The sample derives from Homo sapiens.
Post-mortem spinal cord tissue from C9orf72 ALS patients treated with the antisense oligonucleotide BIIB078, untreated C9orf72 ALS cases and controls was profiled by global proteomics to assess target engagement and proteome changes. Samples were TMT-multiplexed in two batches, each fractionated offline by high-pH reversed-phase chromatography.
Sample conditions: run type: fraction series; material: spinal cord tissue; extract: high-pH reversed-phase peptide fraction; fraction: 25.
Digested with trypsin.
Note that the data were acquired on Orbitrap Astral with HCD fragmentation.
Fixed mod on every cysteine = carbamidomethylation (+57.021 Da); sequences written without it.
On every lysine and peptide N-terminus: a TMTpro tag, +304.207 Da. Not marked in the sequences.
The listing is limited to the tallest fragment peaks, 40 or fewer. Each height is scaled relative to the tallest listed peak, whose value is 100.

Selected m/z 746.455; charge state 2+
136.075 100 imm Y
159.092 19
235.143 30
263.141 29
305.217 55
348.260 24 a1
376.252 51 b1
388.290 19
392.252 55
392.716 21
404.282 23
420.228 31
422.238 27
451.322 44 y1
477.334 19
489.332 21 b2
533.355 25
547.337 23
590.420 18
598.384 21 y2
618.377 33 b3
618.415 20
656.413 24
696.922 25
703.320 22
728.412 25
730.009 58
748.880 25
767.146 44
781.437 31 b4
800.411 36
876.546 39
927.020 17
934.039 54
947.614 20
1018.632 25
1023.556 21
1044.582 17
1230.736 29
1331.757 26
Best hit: ALEYLFK (98%)
Formula: C60[13C]14H116N10[15N]4O17
Theoretical neutral mass: 1490.8994 Da
Share of listed intensity explained: 26%
Backbone bonds with an ion: 6 of 6
Measured neutral mass: 1490.895 Da
Stretches of unproven order: none